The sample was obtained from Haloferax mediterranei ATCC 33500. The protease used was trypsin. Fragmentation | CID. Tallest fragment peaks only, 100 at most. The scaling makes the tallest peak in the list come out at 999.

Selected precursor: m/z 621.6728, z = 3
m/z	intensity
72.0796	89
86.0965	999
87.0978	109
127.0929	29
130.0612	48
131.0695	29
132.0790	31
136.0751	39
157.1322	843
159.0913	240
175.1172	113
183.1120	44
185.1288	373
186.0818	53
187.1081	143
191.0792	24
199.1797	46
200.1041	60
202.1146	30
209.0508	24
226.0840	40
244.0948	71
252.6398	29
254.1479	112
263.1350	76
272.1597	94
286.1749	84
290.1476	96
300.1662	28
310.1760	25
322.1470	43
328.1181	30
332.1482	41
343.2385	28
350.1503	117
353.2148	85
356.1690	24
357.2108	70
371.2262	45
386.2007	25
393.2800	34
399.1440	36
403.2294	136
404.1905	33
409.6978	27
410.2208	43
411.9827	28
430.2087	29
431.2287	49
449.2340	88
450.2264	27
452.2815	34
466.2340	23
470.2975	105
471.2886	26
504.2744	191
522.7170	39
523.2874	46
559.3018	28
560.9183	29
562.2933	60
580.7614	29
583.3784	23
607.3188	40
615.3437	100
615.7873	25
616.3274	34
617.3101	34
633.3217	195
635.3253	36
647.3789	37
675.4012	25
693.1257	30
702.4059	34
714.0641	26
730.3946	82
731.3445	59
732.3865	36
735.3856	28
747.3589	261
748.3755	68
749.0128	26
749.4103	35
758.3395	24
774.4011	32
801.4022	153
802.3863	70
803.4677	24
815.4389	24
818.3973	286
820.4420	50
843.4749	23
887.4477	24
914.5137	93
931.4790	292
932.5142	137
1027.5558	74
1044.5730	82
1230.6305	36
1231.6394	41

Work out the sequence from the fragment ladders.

At charge 3+, a precursor m/z of 621.6728 gives a neutral mass of 1861.997 Da.

The y ions, taken from the C-terminus, build up from water plus a proton (19.018):
y1 175.1172: +156.0994 = R
y2 290.1476: +115.0304 = D
y3 403.2294: +113.0818 = L/I
y4 504.2744: +101.0450 = T
y5 633.3217: +129.0473 = E
y6 747.3589: +114.0372 = N
y7 818.3973: +71.0384 = A
y8 931.4790: +113.0817 = L/I
y9 1044.5730: +113.0940 = L/I
The whole peptide (MH+) lies 818.43 above the last y ion, matching a gap (residues unknown)

Reading the b ions from the N-terminus, with a proton (1.007) as the start:
b2 185.1288: +184.1215 = maybe A + L/I; order not shown
b3 272.1597: +87.0309 = S
b4 371.2262: +99.0665 = V
b5 470.2975: +99.0713 = V
b? 932.5142: +462.2167 = a gap (residues unknown)

Joining the ladders at b 470.2975 and y 1044.5730: 349.14 = maybe W + Y; order not shown

Combined: [gap 184.1215]SVV[gap 349.14]LLANETLDR. These steps give only the mass of each gap. I and L are not distinguished.

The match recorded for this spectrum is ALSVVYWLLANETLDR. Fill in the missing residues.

Gap 184.1215 -> AL (184.121)
Gap 349.14 -> YW (349.143)
The whole peptide comes to 1861.994 Da, against 1861.997 measured.

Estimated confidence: 99%
What each peak is: 86.0965 (imm L/I), 157.1322 (a2), 185.1288 (b2), 931.4790 (y8), 818.3973 (y7), 747.3589 (y6), 159.0913 (imm W), 633.3217 (y5), 504.2744 (y4), 187.1081 (int SV), 932.5142 (b8), 403.2294 (y3), 350.1503 (int YW), 175.1172 (y1), 254.1479 (b3-H2O), 470.2975 (b5), 615.3437 (b6-H2O), 290.1476 (y2), 272.1597 (b3), 914.5137 (b8-H2O), 72.0796 (imm V), 449.2340 (int SVVY), 353.2148 (b4-H2O), 286.1749 (int SVV), 1044.5730 (y9), 263.1350 (int VY), 1027.5558 (y9-NH3), 371.2262 (b4), 1231.6394 (y10 M+1), 607.3188 (y10-NH3(2+)), 136.0751 (imm Y), 1230.6305 (y10), 452.2815 (b5-H2O), 202.1146 (y3(2+)), 252.6398 (y4(2+)), 300.1662 (int WL), 409.6978 (y7(2+)), 386.2007 (y3-NH3), 466.2340 (y8(2+))